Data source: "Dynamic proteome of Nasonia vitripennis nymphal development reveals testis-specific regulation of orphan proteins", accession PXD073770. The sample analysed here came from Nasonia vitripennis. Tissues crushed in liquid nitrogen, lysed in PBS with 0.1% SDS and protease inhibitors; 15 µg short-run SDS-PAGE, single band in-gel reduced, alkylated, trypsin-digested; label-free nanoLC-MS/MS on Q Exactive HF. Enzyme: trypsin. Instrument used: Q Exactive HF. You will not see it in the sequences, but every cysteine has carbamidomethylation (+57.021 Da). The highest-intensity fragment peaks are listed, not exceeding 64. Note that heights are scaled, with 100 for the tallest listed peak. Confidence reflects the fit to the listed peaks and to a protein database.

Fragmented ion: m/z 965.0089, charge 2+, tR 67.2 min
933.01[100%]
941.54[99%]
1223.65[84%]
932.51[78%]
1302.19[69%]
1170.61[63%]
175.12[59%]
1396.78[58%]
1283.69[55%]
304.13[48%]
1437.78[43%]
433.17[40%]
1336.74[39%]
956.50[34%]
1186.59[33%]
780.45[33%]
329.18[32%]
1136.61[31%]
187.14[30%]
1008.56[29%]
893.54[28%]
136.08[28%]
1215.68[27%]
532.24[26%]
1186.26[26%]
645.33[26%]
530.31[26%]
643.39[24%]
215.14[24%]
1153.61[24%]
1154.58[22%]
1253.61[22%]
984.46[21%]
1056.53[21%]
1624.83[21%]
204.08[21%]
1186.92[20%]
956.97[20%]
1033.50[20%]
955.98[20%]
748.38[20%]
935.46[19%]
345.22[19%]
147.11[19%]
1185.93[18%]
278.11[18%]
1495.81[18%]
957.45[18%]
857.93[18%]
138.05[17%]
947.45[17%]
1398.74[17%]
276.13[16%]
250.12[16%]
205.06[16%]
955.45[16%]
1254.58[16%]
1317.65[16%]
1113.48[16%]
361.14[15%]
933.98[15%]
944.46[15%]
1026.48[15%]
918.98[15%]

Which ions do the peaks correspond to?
[(175.12, "y1 +R"), (530.31, "y5"), (643.39, "y6 +L"), (780.45, "y7 +H"), (893.54, "y8 +L"), (1008.56, "y9 +D"), (1136.61, "y10 +Q"), (1223.65, "y11 +S"), (1336.74, "y12 +L"), (1437.78, "y13 +T"), (215.14, "b2 +TL"), (329.18, "b3 +N"), (748.38, "b13-18^2+"), (187.14, "a2"), (956.50, "precursor-17^2+"), (136.08, "imm(Y)")]

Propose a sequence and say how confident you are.
TLNYTLSQDLHLNGAIR
Certainty: very high, 99%
Not ruled out: none found

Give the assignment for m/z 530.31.
m/z 530.31 represents y5, namely the last 5 residues (NGAIR), charge 1+.

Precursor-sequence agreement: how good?
The m/z calculates to 965.0131, so the error is -4.3 ppm.